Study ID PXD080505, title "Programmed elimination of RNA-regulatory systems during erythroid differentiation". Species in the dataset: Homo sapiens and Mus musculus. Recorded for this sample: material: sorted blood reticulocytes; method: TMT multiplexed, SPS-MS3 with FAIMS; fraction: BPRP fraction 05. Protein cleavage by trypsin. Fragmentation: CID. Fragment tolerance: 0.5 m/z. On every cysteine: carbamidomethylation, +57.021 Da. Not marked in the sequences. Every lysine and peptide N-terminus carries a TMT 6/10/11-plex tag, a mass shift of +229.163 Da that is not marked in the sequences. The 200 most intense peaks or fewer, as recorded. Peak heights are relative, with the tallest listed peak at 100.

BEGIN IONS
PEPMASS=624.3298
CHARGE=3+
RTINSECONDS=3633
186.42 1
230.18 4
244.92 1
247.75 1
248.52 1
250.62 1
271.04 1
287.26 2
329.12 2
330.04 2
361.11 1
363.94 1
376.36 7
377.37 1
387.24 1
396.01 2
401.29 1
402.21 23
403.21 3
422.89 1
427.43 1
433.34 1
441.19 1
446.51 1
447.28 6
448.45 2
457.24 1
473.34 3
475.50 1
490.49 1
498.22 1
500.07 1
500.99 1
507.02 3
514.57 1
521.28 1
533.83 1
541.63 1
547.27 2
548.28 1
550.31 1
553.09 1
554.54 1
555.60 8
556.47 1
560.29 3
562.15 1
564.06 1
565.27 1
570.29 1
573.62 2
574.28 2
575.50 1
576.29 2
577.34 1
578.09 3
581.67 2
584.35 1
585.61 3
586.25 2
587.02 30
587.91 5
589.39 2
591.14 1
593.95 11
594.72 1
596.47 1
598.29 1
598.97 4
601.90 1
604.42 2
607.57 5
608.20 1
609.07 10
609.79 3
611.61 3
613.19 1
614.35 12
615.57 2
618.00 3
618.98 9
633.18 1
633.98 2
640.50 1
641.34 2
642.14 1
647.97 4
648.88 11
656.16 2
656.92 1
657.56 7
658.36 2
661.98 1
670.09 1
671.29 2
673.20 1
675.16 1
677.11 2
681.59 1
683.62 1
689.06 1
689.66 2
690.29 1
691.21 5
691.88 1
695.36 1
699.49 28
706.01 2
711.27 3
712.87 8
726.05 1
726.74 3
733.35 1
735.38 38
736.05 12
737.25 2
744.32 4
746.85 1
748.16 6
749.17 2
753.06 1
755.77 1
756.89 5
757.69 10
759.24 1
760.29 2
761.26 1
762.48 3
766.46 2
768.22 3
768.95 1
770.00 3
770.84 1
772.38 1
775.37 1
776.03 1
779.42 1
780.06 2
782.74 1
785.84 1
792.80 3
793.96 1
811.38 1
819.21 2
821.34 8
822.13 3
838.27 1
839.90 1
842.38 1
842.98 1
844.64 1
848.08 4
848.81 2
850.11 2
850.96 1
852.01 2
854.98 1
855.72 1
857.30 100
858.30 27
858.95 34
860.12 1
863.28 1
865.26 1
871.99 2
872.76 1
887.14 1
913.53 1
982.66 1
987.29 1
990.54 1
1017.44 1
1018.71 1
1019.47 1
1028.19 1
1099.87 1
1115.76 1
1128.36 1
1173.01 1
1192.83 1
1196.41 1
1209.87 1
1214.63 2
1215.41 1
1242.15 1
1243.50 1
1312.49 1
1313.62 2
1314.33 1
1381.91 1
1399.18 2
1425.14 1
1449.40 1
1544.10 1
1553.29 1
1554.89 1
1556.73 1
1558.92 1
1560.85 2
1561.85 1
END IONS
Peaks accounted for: no assignments
Proposed peptide: no confident match
Neutral mass: 1869.968 Da